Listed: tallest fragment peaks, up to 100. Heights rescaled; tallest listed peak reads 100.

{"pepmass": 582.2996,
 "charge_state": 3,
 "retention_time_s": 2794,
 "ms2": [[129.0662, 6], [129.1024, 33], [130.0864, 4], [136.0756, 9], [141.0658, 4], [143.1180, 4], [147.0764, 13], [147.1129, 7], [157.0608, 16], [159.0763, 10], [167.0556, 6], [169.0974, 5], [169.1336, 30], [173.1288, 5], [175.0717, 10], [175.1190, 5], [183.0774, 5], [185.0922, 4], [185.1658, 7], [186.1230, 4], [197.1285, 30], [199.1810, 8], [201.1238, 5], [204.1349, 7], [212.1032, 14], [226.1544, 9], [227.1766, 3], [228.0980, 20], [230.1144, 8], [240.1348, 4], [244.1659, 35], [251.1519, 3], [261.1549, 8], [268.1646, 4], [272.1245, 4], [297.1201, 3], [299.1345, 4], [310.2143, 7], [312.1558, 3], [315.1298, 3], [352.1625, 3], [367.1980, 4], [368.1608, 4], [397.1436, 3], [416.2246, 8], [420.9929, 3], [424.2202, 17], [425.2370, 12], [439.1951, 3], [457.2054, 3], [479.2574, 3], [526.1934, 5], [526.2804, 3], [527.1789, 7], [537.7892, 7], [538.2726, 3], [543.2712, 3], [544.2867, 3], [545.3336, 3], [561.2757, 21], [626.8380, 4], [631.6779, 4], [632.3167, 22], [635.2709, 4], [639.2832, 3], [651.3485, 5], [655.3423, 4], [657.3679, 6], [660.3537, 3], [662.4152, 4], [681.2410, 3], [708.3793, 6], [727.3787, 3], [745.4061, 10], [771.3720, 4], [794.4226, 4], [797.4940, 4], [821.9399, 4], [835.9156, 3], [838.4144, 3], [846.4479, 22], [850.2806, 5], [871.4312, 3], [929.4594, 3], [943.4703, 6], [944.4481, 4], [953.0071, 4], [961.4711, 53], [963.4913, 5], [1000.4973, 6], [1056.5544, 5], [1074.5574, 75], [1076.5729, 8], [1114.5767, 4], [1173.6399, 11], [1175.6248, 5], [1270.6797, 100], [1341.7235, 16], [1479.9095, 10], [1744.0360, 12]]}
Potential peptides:
* SSASAAPVIDTLAHGYGK (0.99)
PTMs: none
Molecular formula: C76H121N21O26
Precursor error: -1.3 ppm
Backbone bonds with an ion: 14 of 17
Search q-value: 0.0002
Neutral mass: 1743.877 Da
Residues the ladder does not order: A3-A5
Labelled peaks:
129.10: y1-H2O
130.09: y1-NH3
136.08: Y immonium
141.07: SA-H2O internal
147.08: a2
147.11: y1
157.06: b2-H2O
159.08: SA internal
169.10: AP internal
169.13: PV-CO internal
175.07: b2
186.12: y2-H2O
197.13: PV internal
204.13: y2
212.10: ASA-H2O internal
228.10: b3-H2O
230.11: ASA internal
240.13: AAP internal
268.16: APV internal
310.21: PVI internal
315.13: b4-H2O
367.20: y3
424.22: y4
425.24: PVID internal
457.21: b6-H2O
537.79: y10 2+
561.28: y5
626.84: y12-H2O 2+
632.32: y6
745.41: y7
846.45: y8
943.47: y9-H2O
944.45: y9-NH3
961.47: y9
1000.50: b11
1056.55: y10-H2O
1074.56: y10
1173.64: y11
1270.68: y12
1341.72: y13

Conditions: The material is from Candida albicans. Glass-bead lysis, then 12% SDS-PAGE with 8 gel fractions per lane and in-gel tryptic digestion. C18 nanoLC with a 92 min gradient on a Q Exactive, DDA top-10 HCD. Reinjections used exclusion lists of the most abundant peptides. Experimental condition: strain: T0; genotype: wild type; material: cells; medium: YPD; time: exponential phase (OD 1.0-1.5). Digestion was done with trypsin. Instrument = Q Exactive.